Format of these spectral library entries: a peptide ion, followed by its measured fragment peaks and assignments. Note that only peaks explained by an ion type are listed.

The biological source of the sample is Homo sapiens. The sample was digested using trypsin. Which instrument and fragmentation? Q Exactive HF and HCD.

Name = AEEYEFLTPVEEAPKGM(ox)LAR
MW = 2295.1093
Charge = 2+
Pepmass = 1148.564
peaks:
• 120.081 → 10 immonium F
• 136.075 → 11 immonium Y
• 173.092 → 9 a2
• 175.119 → 16 y1
• 201.087 → 28 b2
• 215.139 → 6 LT internal
• 246.155 → 6 y2
• 259.092 → 8 EE internal
• 275.102 → 6 EY-H2O internal
• 277.118 → 9 EF internal
• 293.113 → 22 EY internal
• 330.129 → 35 b3
• 404.145 → 13 EEY-H2O internal
• 422.156 → 13 EEY internal
• 440.180 → 12 YEF internal
• 493.192 → 11 b4
• 594.240 → 5 a5
• 622.233 → 22 b5
• 625.347 → 11 y12-CH4SO 2+
• 657.348 → 20 y12 2+
• 675.869 → 9 y13-CH4SO 2+
• 707.869 → 8 y13 2+
• 724.445 → 15 y7-CH4SO
• 741.306 → 7 a6
• 755.410 → 6 y14-H2O 2+
• 769.305 → 22 b6
• 788.443 → 26 y7
• 795.481 → 14 y8-CH4SO
• 837.945 → 8 y15 2+
• 854.389 → 7 a7
• 859.481 → 14 y8
• 882.382 → 9 b7
• 924.523 → 11 y9-CH4SO
• 965.423 → 7 b8-H2O
• 983.429 → 11 b8
• 988.517 → 11 y9
• 1053.569 → 9 y10-CH4SO
• 1116.560 → 6 p-CH4SO 2+
• 1117.569 → 21 y10
• 1249.690 → 96 y12-CH4SO
• 1313.688 → 100 y12
• 1350.738 → 39 y13-CH4SO
• 1414.731 → 33 y13
• 1527.812 → 9 y14
• 1528.812 → 11 y14 isotope
• 1610.877 → 9 y15-CH4SO
• 1674.884 → 7 y15
$$$$
Est. probability: 99%

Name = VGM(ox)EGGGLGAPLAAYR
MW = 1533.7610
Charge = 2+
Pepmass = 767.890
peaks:
• 102.055 → 29 immonium E
• 129.102 → 77 a2
• 136.076 → 43 immonium Y
• 157.097 → 20 b2
• 175.119 → 96 y1
• 205.064 → 18 GM(ox) internal
• 240.133 → 13 b3-CH4SO
• 244.093 → 13 EGG internal
• 277.085 → 20 M(ox)E internal
• 304.131 → 22 b3
• 334.105 → 12 GM(ox)E internal
• 338.181 → 20 y2
• 409.218 → 18 y3
• 690.392 → 86 y6
• 758.881 → 24 p-H2O 2+
• 761.427 → 31 y7
• 818.451 → 100 y8
• 931.537 → 18 y9
• 988.552 → 24 y10
• 1045.582 → 55 y11
• 1102.602 → 73 y12
• 1231.645 → 39 y13
$$$$
Est. probability: 99%

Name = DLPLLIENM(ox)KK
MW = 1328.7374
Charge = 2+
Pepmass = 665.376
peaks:
• 102.055 → 17 immonium E
• 129.102 → 100 y1-H2O
• 130.086 → 22 y1-NH3
• 147.113 → 48 y1
• 201.123 → 89 a2
• 229.118 → 24 b2
• 324.228 → 27 LPL internal
• 326.171 → 23 b3
• 446.253 → 19 y7 2+
• 519.321 → 15 y9-CH4SO 2+
• 536.285 → 16 y4
• 551.321 → 84 y9 2+
• 714.416 → 20 y6-CH4SO
• 778.411 → 59 y6
• 827.498 → 28 y7-CH4SO
• 891.500 → 49 y7
• 940.575 → 13 y8-CH4SO
• 1004.572 → 29 y8
• 1037.636 → 12 y9-CH4SO
• 1101.627 → 15 y9
$$$$
Est. probability: 99%

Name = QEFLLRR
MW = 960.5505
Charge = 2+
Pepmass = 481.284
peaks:
• 101.071 → 19 a1
• 102.055 → 9 immonium E
• 112.087 → 19 immonium R-NH3
• 120.081 → 44 immonium F
• 157.108 → 6 y1-H2O
• 158.092 → 7 y1-NH3
• 175.119 → 97 y1
• 230.113 → 15 a2
• 240.097 → 12 b2-H2O
• 258.107 → 13 b2
• 314.193 → 10 y2-NH3
• 352.731 → 40 y5 2+
• 387.167 → 6 b3-H2O
• 388.149 → 13 b3-NH3
• 405.176 → 8 b3
• 417.252 → 6 y6 2+
• 427.276 → 31 y3-NH3
• 444.305 → 7 y3
• 472.277 → 59 p-H2O 2+
• 472.769 → 100 p-NH3 2+
• 540.360 → 20 y4-NH3
• 687.428 → 22 y5-NH3
• 704.456 → 9 y5
• 770.424 → 6 b6-NH3
• 787.447 → 15 b6
• 816.471 → 10 y6-NH3
$$$$
Est. probability: 99%

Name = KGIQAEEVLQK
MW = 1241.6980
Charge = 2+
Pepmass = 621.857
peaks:
• 101.071 → 20 immonium Q
• 102.055 → 12 immonium E
• 129.102 → 100 y1-H2O
• 130.086 → 27 y1-NH3
• 147.113 → 64 y1
• 186.124 → 15 b2
• 258.145 → 29 y2-NH3
• 275.171 → 15 y2
• 388.256 → 12 y3
• 756.391 → 16 b7
• 855.455 → 33 b8
• 944.502 → 9 y8
• 968.539 → 29 b9
• 1114.607 → 11 y10
$$$$
Est. probability: 99%